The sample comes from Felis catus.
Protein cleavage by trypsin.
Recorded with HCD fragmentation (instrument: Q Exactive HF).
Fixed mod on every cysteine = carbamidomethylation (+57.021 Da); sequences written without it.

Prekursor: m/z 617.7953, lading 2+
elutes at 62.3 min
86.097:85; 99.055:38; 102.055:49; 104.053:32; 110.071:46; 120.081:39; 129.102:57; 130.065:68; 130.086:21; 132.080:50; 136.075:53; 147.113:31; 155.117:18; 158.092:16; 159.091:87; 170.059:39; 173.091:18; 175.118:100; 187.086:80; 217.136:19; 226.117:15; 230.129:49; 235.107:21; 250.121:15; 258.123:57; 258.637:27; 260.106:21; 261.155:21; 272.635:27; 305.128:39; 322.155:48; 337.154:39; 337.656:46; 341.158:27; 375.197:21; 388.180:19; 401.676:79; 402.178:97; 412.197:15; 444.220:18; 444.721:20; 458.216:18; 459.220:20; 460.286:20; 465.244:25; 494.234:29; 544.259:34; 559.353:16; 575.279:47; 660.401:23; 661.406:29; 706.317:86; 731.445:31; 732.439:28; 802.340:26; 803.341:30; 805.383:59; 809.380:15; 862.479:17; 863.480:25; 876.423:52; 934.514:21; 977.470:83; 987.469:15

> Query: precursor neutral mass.
From (m/z − 1.00728) × 2 we get 1233.576 Da.

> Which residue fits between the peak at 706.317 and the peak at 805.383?
Observed 99.066, residue mass 99.068, matched to valine (V).

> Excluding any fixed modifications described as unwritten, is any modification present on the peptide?
No, none.

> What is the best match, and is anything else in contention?
- AWTAVMAEAER: 99%

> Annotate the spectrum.
immonium E = 102.055 | immonium M = 104.053 | y(1)-NH3+ = 158.092 | immonium W = 159.091 | y(1)+ = 175.118 | a(2)+ = 230.129 | b(2)+ = 258.123 | b(3)-H2O+ = 341.158 | y(3)+ = 375.197 | b(4)-H2O+ = 412.197 | y(5)+ = 575.279 | y(6)+ = 706.317 | y(7)+ = 805.383 | y(8)+ = 876.423 | y(9)+ = 977.470